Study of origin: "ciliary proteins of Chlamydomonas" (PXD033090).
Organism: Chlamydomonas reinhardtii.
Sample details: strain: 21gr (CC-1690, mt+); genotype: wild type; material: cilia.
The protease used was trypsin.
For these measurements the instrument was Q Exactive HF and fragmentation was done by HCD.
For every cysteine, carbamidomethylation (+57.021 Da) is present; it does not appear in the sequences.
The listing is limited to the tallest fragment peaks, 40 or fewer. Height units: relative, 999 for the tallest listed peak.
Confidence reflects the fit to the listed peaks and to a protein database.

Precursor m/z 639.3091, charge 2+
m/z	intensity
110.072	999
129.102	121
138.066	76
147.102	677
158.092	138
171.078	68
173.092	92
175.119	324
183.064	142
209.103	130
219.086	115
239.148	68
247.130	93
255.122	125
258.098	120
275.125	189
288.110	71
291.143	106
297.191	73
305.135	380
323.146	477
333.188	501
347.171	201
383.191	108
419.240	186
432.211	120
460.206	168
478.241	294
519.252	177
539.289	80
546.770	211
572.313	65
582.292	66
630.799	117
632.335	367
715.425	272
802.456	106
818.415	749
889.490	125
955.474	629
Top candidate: NAHHWLADSAR (prob. 0.99)
PTMs: none
Monoisotopic mass: 1276.6061 Da
Error: -1.9 ppm
Share of listed intensity explained: 67%
Backbone bonds with an ion: 8 of 10
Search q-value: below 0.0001
Species: Chlamydomonas reinhardtii
Fragment assignments:
- 110.072: H immonium
- 818.415: y7+
- 955.474: y8+
- 333.188: y3+
- 323.146: b3+
- 305.135: b3-H2O+
- 632.335: y6+
- 175.119: y1+
- 478.241: y8++
- 546.770: y9++
- 275.125: internal-HH
- 519.252: y5+
- 460.206: b4+
- 158.092: a2+
- 209.103: internal-AH
- 432.211: a4+
- 630.799: prec-NH3++
- 247.130: internal-HH-CO
- 582.292: y10++